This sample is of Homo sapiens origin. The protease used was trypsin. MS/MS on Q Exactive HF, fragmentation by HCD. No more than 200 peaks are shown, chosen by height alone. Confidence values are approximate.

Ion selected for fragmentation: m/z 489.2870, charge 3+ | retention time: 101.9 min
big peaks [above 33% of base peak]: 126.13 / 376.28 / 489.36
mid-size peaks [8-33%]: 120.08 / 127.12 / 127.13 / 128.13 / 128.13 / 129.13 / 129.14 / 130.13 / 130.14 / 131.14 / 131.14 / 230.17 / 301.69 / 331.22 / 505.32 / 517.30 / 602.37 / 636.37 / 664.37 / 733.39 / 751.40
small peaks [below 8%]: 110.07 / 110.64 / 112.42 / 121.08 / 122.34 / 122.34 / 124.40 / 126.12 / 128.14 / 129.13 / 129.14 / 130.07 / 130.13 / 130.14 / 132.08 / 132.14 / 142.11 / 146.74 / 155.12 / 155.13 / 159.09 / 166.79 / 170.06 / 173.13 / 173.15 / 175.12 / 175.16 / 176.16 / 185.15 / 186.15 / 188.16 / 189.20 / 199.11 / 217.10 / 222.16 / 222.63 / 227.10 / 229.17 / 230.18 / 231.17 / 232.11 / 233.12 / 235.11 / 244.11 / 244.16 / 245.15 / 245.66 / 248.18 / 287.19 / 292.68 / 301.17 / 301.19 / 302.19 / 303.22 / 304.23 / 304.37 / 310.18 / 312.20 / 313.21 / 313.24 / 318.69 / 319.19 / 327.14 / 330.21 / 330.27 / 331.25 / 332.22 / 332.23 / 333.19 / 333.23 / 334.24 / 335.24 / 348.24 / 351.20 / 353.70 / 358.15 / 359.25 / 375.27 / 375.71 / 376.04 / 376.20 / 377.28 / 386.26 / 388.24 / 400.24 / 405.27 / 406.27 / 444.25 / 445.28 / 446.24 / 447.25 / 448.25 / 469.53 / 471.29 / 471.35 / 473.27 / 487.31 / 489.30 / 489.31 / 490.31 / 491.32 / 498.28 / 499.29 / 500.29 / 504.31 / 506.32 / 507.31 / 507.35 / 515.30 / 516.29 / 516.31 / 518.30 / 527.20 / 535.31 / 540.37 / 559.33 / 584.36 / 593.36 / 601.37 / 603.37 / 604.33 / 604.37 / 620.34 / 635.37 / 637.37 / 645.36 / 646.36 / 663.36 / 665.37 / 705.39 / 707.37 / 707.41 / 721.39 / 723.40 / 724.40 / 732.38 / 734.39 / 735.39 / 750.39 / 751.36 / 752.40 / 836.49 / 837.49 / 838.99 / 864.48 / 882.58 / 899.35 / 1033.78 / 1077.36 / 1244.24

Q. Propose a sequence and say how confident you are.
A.
* [TMT6plex]-TWFSIPEK[TMT6plex] | 0.99

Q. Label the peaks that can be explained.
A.
126.13  reporter
376.28  y1
602.37  y3
505.32  y2
230.17  cleaved tag
517.30  b2
733.39  b4-18
664.37  b3
331.22  b1
128.13  reporter
751.40  b4
127.13  reporter
127.12  reporter
129.13  reporter
120.08  immonium F
129.14  reporter
131.14  reporter
636.37  a3
130.13  reporter
128.13  reporter
131.14  reporter
130.14  reporter
301.69  y3^2+
723.40  a4
199.11  PE-28 internal
603.37  y3 M+1
734.39  b4-18 M+1
665.37  b3 M+1
303.22  a1
487.31  y2-18
506.32  y2 M+1
499.29  b2-18
752.40  b4 M+1
637.37  a3 M+1
518.30  b2 M+1
377.28  y1 M+1
227.10  PE internal
217.10  FS-18 internal
724.40  a4 M+1
302.19  y3^2+ M+1
836.49  a5
159.09  immonium W
121.08  immonium F M+1
359.25  y1-17
231.17  cleaved tag M+1
332.22  b1 M+1
584.36  y3-18
128.14  reporter
130.13  reporter
735.39  b4-18 M+2
129.13  reporter
500.29  b2-18 M+1
292.68  y3-18^2+
864.48  b5
126.12  reporter
837.49  a5 M+1
130.14  reporter
304.23  a1 M+1
235.11  FS internal
244.16  y2-18^2+
604.37  y3 M+2
132.14  reporter M+1
129.14  reporter